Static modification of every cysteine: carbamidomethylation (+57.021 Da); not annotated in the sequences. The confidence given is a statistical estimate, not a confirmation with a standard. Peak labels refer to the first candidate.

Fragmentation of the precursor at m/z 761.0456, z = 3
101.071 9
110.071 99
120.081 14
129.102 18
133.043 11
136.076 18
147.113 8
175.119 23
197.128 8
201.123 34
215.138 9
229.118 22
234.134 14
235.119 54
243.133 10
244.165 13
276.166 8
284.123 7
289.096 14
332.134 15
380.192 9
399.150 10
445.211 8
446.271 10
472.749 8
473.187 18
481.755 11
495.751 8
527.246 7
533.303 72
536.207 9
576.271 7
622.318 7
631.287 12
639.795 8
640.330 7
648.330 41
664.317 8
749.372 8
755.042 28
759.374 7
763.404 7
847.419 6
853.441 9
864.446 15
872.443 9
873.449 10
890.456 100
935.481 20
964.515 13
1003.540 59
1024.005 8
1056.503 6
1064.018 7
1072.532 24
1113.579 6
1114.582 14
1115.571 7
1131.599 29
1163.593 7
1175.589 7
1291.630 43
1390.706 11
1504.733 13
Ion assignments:
* 175.119 = y1+ +R
* 890.456 = y8+
* 1003.540 = y9+ +I
* 1131.599 = y10+ +Q
* 1291.630 = y11+ +C
* 1390.706 = y12+ +V
* 1504.733 = y13+ +N
* 873.449 = y15++ +KL
* 1024.005 = y18++ +DAD
* 1072.532 = y19++ +P
* 235.119 = b2+ +HP
* 536.207 = b5+ +DAD
* 495.751 = b9++
* 639.795 = b11++ +CQ
* 872.443 = y8-H2O+
* 1113.579 = y10-H2O+
* 1114.582 = y10-NH3+
* 864.446 = y15-H2O++
* 1064.018 = y19-NH3++
* 332.134 = b3-H2O+
* 759.374 = b7-H2O+
* 380.192 = b7-H2O++
* 631.287 = b11-NH3++
* 755.042 = precursor-H2O+++
* 201.123 = int. TV
* 215.138 = int. IE-CO
* 229.118 = int. N(deam)I
* 243.133 = int. IE
* 284.123 = int. PDA
* 289.096 = int. CQ
* 399.150 = int. PDAD
* 527.246 = int. PDADK
* 640.330 = int. PDADKL
* 101.071 = Imm-Q
* 110.071 = Imm-H
* 133.043 = Imm-C(cam)
Call: HPDADKLNVCQIETN(deam)IGTVR
Posterior probability: 85%
Formula: C95H157N29O34S; Calculated monoisotopic mass: 2280.1168 Da; Precursor mass error: -0.8 ppm; Share of listed intensity explained: 67%; Cleavages seen: 10 of 19; Measured neutral mass: 2280.115 Da; Stretches of unproven order: D3-D5, K6-L7, E13-V19

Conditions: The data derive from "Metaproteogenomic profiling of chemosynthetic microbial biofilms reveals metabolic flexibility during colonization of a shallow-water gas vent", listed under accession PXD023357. Sample details: organism: microbial mat metagenome (Epsilon- and Gammaproteobacteria); material: filamentous microbial biofilm; setting: shallow-water marine gas vent, about 3 m depth; extract: total protein, Laemmli buffer and urea, in-gel trypsin digest; method: label-free nanoLC-MS/MS, C18, Q Exactive HF, data-dependent acquisition. The protease here was trypsin.